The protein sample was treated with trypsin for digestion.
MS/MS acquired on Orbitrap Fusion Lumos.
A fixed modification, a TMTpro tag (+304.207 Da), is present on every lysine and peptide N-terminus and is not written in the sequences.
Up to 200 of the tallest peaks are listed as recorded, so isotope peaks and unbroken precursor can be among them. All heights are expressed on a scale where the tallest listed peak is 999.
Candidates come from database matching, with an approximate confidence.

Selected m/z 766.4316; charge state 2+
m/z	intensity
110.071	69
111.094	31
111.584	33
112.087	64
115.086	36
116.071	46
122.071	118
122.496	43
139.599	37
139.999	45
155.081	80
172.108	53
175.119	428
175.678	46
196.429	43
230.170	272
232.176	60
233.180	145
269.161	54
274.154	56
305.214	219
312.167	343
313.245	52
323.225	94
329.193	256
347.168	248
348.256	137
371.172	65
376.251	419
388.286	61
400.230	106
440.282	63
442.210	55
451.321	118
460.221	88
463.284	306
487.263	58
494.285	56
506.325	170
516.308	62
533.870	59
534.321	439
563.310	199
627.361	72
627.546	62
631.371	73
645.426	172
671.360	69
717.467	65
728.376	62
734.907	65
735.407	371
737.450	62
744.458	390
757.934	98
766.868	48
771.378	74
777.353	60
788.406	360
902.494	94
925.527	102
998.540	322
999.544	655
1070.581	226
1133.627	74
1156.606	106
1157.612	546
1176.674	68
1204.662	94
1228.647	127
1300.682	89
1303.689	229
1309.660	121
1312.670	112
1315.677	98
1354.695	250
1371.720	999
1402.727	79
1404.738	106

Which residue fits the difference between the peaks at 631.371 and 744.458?
Observed difference: 113.087. Matching residue: leucine or isoleucine (L/I). Residue mass: 113.084.

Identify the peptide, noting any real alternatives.
1. ASAPLPGFSAPGR [0.99]

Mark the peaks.
112.087: immonium R-NH3; 175.119: y1; 305.214: tag ion; 312.167: y3-NH3; 329.193: y3; 348.256: a1; 376.251: b1; 400.230: y4; 460.221: int PGFSA; 463.284: b2; 487.263: y5; 506.325: a3; 516.308: b3-H2O; 534.321: b3; 631.371: b4; 744.458: b5; 771.378: y8-NH3; 788.406: y8; 998.540: y10; 1156.606: y12

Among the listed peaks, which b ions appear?
b1, b2, b3, b4 and b5.